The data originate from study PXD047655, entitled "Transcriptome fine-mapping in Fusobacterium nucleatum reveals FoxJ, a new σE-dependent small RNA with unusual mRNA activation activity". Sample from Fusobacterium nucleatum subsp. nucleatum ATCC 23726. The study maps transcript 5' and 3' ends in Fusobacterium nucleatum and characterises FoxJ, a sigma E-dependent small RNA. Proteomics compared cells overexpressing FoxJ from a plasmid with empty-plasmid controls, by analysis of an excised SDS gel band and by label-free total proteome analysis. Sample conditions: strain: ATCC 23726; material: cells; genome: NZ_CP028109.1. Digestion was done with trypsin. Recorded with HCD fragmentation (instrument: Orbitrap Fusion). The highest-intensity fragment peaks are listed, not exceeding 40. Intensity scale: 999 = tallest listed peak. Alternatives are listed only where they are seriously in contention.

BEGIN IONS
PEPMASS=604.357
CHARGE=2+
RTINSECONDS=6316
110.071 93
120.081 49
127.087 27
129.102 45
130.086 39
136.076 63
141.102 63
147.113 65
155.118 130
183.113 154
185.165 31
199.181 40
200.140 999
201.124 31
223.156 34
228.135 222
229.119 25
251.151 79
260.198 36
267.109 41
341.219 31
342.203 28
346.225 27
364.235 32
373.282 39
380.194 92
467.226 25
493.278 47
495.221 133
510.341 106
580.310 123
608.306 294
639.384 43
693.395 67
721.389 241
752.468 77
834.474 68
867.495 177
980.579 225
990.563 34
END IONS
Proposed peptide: NIIDLEHLLK
Reliability: 0.99
Modifications: none
Cleavages seen: 8 of 9
From protein: Carbamoyl phosphate synthase large chain (carB, Q8RG86)
Protein positions: 464-473
Species: Fusobacterium nucleatum
Precursor neutral mass: 1206.699 Da
What each peak is: 110.071 (H immonium), 129.102 (y(1)-H2O), 130.086 (y(1)-NH3), 147.113 (y(1)), 200.140 (a(2)), 201.124 (int ID-CO), 223.156 (int HL-CO), 228.135 (b(2)), 229.119 (int ID), 251.151 (int HL), 260.198 (y(2)), 267.109 (int EH), 341.219 (b(3)), 342.203 (int IID), 364.235 (int HLL), 373.282 (y(3)), 380.194 (int LEH), 493.278 (int LEHL), 495.221 (int DLEH), 510.341 (y(4)), 639.384 (y(5)), 752.468 (y(6)), 867.495 (y(7)), 980.579 (y(8))